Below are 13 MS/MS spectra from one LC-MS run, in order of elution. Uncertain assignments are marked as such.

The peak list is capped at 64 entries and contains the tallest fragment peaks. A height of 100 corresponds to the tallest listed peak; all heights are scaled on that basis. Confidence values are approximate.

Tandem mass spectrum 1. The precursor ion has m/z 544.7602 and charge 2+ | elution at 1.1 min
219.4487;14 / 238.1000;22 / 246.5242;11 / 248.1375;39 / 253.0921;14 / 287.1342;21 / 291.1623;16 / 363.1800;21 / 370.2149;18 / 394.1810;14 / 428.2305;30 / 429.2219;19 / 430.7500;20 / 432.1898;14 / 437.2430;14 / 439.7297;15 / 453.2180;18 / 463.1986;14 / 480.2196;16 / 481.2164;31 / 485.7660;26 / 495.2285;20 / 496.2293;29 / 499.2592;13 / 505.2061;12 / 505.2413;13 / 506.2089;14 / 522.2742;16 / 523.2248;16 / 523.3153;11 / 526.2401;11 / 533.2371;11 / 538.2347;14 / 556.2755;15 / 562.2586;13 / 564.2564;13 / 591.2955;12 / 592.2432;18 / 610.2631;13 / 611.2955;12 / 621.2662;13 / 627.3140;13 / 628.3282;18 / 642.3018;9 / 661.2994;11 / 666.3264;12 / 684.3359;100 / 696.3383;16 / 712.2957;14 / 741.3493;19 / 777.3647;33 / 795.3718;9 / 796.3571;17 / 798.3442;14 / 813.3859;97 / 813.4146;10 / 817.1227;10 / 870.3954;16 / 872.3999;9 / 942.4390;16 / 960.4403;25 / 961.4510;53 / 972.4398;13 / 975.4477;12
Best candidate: [Carbamidomethyl]-AFEGQAHSGK
Chance of being right: 0.75
Labelled peaks: 684.3359 y7; 813.3859 y8; 248.1375 a2; 428.2305 y4; 960.4403 y9; 796.3571 y8-NH3; 291.1623 y3; 942.4390 y9-H2O; 463.1986 b9-NH3²⁺; 394.1810 int GQAH; 798.3442 b7; 627.3140 y6; 499.2592 y5; 666.3264 y7-H2O; 661.2994 b6; 795.3718 y8-H2O

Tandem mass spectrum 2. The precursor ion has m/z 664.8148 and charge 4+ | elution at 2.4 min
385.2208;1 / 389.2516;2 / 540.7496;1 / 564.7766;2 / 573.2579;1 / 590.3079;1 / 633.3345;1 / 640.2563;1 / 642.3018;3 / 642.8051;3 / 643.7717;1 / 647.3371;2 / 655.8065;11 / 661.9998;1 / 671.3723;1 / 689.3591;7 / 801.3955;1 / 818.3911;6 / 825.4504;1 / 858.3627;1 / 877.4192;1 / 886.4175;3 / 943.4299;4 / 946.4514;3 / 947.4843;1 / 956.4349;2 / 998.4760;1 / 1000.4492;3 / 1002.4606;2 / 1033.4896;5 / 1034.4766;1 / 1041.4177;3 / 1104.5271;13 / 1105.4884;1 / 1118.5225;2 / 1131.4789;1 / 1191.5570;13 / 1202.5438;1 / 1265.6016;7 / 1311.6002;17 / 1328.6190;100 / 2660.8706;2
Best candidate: unassigned

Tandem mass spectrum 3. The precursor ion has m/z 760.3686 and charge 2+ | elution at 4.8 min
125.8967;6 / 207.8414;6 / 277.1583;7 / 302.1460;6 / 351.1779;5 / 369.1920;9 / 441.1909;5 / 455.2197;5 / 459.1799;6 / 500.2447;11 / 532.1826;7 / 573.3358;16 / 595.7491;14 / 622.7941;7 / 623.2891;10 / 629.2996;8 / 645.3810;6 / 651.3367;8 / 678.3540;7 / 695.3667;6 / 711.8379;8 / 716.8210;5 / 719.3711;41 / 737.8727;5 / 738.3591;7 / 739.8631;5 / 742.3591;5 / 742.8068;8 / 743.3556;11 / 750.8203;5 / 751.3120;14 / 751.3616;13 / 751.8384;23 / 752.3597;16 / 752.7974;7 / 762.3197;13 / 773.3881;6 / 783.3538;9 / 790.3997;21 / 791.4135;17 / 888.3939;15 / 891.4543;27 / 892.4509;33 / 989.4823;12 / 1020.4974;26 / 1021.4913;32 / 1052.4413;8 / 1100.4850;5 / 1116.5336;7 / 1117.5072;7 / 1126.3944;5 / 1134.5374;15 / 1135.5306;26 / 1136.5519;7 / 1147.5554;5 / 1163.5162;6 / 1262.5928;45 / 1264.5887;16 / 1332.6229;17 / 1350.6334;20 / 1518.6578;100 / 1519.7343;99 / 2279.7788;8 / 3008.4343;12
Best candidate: [Carbamidomethyl]-ISQNETASNELTR
Chance of being right: 0.70
Labelled peaks: 1519.7343 p; 1262.5928 y11; 719.3711 y6; 891.4543 y8; 1020.4974 y9; 790.3997 y7; 1332.6229 y12-NH3; 1134.5374 y10; 888.3939 b8; 751.3616 p-H2O²⁺; 500.2447 b4; 623.2891 y11-NH3²⁺; 783.3538 b7-H2O; 629.2996 b5; 622.7941 y11-H2O²⁺; 1117.5072 y10-NH3; 1116.5336 y10-H2O; 459.1799 int SQNE; 773.3881 y7-NH3; 351.1779 y6-H2O²⁺

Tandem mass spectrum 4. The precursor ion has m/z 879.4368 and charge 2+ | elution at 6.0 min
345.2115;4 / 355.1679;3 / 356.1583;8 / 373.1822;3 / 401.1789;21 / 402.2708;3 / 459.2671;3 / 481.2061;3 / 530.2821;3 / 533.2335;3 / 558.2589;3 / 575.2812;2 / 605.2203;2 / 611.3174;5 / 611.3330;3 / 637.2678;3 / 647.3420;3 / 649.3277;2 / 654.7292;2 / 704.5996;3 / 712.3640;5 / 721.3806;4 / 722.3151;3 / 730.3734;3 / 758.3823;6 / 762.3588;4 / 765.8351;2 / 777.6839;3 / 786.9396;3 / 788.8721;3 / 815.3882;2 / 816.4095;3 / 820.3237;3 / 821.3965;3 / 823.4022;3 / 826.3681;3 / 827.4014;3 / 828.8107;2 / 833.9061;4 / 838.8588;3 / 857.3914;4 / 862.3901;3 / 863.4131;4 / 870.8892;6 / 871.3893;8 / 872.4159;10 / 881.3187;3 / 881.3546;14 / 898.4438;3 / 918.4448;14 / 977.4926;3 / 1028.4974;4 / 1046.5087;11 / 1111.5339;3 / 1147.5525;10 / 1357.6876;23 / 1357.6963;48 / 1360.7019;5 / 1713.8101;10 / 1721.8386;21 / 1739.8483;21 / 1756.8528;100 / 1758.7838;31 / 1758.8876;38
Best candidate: [Carbamidomethyl]-ANGTPITQGVDTSNPTK
Chance of being right: 0.70
Labelled peaks: 1357.6963 y13; 401.1789 b4; 918.4448 y9; 1046.5087 y10; 1147.5525 y11; 758.3823 y15²⁺; 611.3174 b6; 712.3640 b7; 1028.4974 y10-H2O; 345.2115 y3; 762.3588 y7; 647.3420 y6; 1111.5339 b11; 373.1822 a4; 823.4022 b8-NH3; 481.2061 b5-NH3

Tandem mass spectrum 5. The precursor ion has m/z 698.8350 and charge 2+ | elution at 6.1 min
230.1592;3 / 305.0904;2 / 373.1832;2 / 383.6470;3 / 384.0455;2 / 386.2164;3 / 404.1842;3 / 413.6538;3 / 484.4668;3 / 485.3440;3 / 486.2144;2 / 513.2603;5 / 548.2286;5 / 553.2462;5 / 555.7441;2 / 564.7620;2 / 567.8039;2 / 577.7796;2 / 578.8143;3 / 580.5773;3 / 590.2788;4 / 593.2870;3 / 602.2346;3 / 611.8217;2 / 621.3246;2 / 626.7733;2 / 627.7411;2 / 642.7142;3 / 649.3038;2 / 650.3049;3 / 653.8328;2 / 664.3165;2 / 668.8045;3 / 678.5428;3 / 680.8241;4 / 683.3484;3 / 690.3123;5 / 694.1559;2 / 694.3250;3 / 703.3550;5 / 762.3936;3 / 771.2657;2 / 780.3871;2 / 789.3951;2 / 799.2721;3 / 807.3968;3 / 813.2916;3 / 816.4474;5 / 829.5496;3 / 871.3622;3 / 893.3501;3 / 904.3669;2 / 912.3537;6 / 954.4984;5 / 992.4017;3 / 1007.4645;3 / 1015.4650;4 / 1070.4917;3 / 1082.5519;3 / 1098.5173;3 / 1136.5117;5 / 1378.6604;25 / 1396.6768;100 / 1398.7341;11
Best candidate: NAEEHLLEAENK
Chance of being right: 0.75
Labelled peaks: 1396.6768 p; 816.4474 y7; 1136.5117 b10; 703.3550 y6; 690.3123 p-NH3²⁺; 590.2788 y5; 1082.5519 y9; 807.3968 b7; 694.3250 b6; 1007.4645 b9; 789.3951 b7-H2O

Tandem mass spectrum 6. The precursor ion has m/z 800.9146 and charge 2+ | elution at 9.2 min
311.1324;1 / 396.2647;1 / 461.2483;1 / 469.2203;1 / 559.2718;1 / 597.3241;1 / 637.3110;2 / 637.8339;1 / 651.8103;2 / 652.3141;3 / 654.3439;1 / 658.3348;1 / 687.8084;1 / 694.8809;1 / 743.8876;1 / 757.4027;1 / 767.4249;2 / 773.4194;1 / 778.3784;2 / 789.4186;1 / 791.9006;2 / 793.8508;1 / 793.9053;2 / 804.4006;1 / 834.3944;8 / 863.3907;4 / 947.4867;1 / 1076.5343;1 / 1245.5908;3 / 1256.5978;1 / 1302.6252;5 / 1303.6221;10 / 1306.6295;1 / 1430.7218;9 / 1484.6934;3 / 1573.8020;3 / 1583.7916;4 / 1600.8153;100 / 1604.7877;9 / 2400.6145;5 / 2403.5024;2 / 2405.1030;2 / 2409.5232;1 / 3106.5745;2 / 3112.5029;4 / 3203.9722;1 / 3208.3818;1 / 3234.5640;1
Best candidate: GLKPEELPTC[Carbamidomethyl]ESLK
Chance of being right: 0.90
Labelled peaks: 1600.8153 p; 1430.7218 y12; 834.3944 y7; 1302.6252 y11; 637.3110 b6-NH3; 791.9006 p-H2O²⁺; 767.4249 b7; 651.8103 y11²⁺; 947.4867 y8; 654.3439 b6; 1076.5343 y9; 396.2647 b4

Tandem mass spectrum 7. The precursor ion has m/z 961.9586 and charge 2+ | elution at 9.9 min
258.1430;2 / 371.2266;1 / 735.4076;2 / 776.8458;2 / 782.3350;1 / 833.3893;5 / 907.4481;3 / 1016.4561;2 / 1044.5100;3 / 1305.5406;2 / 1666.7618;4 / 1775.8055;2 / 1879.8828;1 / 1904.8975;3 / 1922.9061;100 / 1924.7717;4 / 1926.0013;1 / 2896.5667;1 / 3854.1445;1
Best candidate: [Carbamidomethyl]-TVIGC[Carbamidomethyl]SGFHGDC[Carbamidomethyl]LTLTK
Chance of being right: 0.35
Labelled peaks: 1922.9061 p; 833.3893 y15²⁺; 907.4481 y8; 1044.5100 y9; 735.4076 y6; 258.1430 b2; 776.8458 y14²⁺; 1016.4561 b9; 371.2266 b3

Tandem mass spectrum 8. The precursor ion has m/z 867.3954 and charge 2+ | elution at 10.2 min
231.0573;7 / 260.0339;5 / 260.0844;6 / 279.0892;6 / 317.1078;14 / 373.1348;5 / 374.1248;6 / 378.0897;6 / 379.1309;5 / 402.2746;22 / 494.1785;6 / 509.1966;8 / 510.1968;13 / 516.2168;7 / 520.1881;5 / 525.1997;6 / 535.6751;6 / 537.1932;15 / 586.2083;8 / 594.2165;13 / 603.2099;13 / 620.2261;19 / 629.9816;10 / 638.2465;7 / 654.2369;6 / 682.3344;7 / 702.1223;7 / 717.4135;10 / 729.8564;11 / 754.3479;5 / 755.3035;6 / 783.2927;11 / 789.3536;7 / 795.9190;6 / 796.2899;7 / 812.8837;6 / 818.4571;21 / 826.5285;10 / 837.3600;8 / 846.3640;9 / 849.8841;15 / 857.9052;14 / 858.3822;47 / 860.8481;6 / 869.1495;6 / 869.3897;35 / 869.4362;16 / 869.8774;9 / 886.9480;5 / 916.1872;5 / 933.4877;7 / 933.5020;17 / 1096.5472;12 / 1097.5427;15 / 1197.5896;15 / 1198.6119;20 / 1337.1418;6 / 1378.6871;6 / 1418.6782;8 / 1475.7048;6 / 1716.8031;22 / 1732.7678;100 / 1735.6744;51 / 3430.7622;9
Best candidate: [Carbamidomethyl]-SDGGYTYDTSDLAAIK
Chance of being right: 0.70
Labelled peaks: 858.3822 p-H2O²⁺; 402.2746 y4; 818.4571 y8; 620.2261 b6-H2O; 1197.5896 y11; 1097.5427 y10 13C; 537.1932 b5; 317.1078 b3; 1096.5472 y10; 783.2927 b7-H2O; 717.4135 y7; 509.1966 a5; 933.4877 y9; 638.2465 b6; 374.1248 b4; 260.0844 b2

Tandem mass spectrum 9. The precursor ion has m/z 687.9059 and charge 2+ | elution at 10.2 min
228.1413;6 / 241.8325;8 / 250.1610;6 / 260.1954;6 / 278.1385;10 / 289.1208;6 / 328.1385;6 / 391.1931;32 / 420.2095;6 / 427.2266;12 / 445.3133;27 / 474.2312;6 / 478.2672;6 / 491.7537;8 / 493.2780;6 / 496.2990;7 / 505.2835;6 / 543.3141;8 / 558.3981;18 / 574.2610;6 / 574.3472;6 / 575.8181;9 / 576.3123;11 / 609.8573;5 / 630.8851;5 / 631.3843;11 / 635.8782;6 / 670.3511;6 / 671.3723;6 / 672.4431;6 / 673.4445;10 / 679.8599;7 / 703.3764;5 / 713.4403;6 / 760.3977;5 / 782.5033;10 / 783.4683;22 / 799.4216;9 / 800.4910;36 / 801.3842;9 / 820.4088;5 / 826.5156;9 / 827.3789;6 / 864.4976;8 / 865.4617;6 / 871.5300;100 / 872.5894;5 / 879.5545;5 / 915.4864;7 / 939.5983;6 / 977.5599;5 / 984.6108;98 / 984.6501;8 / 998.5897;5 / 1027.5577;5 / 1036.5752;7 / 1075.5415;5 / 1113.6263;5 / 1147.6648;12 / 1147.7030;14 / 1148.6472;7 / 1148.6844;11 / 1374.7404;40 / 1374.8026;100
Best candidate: NLYLAQNLLK[Carbamidomethyl]K
Chance of being right: 0.65
Next best: NLYLAQNLLKK[Carbamidomethyl] (0.05)
Too few site-determining ions to place the modification firmly.
Labelled peaks for the first candidate: 871.5300 y7; 1374.8026 p; 984.6108 y8; 800.4910 y6; 391.1931 b3; 445.3133 y3; 783.4683 y6-NH3; 558.3981 y4; 427.2266 int LAQN; 1147.6648 y9; 799.4216 b7-H2O; 574.3472 y9²⁺; 672.4431 y5; 703.3764 b6; 630.8851 y10²⁺

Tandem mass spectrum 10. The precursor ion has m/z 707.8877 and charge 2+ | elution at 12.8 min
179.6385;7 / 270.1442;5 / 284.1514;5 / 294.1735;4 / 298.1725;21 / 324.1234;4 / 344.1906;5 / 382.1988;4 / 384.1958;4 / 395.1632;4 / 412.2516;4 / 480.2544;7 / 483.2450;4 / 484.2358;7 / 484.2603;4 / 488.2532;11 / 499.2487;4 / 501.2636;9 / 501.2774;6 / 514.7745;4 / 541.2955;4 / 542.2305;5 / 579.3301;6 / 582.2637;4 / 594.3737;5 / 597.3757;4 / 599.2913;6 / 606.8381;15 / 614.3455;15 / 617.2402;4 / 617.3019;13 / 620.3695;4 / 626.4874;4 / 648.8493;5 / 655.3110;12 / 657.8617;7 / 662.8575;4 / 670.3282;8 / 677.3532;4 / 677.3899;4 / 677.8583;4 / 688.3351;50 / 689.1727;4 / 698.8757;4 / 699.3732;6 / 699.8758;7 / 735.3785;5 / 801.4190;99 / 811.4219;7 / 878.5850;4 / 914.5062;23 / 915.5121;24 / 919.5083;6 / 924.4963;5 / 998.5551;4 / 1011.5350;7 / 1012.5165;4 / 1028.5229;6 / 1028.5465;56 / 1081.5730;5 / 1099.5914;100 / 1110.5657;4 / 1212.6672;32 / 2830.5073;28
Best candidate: TTLANLIAEH[Carbamidomethyl]FK
Chance of being right: 0.75
Labelled peaks: 1099.5914 y9; 801.4190 y6; 1028.5465 y8; 688.3351 y5; 1212.6672 y10; 915.5121 y7 13C; 914.5062 y7; 298.1725 b3-H2O; 606.8381 y10²⁺; 614.3455 b6; 617.3019 y4; 488.2532 y3; 501.2636 b5; 670.3282 y5-H2O; 484.2358 b5-NH3; 1011.5350 y8-NH3; 699.8758 p-NH3²⁺ 13C; 699.3732 p-NH3²⁺; 599.2913 y4-H2O; 542.2305 int AEH[Carbamidomethyl]F; 648.8493 y11-NH3²⁺; 1081.5730 y9-H2O; 412.2516 int LANL; 514.7745 y8²⁺; 483.2450 b5-H2O; 698.8757 p-H2O²⁺; 395.1632 int AEH[Carbamidomethyl]; 541.2955 y9-H2O²⁺

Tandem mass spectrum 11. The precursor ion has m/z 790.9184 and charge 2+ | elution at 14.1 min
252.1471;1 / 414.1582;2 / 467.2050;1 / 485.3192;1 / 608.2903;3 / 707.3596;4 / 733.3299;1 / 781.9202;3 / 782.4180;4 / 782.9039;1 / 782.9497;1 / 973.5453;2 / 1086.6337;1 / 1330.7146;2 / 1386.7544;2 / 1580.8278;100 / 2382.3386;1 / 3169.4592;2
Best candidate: [Carbamidomethyl]-HGGWIVENFPLVR
Chance of being right: 0.30
Next best: H[Carbamidomethyl]GGWIVENFPLVR (0.10)
Too few site-determining ions to place the modification firmly.
Labelled peaks for the first candidate: 1580.8278 p; 707.3596 b6; 782.4180 p-NH3²⁺; 608.2903 b5; 781.9202 p-H2O²⁺; 1386.7544 y12; 973.5453 y8; 1086.6337 y9; 467.2050 b8-NH3²⁺

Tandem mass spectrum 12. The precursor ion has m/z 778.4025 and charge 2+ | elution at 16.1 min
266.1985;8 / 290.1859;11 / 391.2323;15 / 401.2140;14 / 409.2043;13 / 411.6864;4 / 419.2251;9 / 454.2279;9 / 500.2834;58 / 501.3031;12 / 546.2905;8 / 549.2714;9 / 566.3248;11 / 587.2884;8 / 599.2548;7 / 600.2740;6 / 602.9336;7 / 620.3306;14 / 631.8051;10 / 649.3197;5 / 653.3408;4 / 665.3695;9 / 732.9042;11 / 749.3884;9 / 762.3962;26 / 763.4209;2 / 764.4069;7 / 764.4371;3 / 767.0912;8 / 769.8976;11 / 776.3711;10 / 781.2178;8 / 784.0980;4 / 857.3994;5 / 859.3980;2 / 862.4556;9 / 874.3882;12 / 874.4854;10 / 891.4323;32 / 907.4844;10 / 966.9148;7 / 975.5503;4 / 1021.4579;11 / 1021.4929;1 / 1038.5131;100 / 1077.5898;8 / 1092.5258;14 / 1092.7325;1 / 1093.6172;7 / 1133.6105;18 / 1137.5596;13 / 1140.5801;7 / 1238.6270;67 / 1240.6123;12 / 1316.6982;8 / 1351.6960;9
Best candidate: [Carbamidomethyl]-FITVFELTNSAEK
Chance of being right: 0.85
Labelled peaks: 1038.5131 y9; 1238.6270 y11; 500.2834 b4-H2O; 891.4323 y8; 762.3962 y7; 391.2323 a3; 401.2140 b3-H2O; 1137.5596 y10; 769.8976 p-NH3²⁺; 290.1859 a2; 907.4844 b7; 419.2251 b3; 1351.6960 y12; 665.3695 b5; 649.3197 y6; 1021.4929 y9-NH3

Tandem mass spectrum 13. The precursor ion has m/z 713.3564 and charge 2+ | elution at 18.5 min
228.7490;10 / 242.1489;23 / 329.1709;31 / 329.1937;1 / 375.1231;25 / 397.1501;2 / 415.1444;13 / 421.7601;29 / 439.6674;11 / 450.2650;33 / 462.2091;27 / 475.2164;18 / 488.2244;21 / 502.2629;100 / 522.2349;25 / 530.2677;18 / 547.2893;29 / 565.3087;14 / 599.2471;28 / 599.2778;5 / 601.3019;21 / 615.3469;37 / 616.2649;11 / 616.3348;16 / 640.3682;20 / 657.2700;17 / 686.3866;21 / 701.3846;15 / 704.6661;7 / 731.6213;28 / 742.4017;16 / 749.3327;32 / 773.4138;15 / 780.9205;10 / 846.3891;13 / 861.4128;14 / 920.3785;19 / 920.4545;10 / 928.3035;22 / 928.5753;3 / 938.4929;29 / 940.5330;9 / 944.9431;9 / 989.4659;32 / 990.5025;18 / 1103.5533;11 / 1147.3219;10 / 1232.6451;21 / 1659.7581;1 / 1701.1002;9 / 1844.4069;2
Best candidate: MNELPYLQIASF
Chance of being right: 0.55
Labelled peaks: 989.4659 b8; 938.4929 y8; 547.2893 y5-H2O; 488.2244 b4; 565.3087 y5; 861.4128 b7

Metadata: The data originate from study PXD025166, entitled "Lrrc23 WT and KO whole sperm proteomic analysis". Source species: Mus musculus. The sample: material: sperm; genotype: wild type; extract: urea lysate, trypsin digest. Digestion protease: trypsin. Instrument: timsTOF Pro.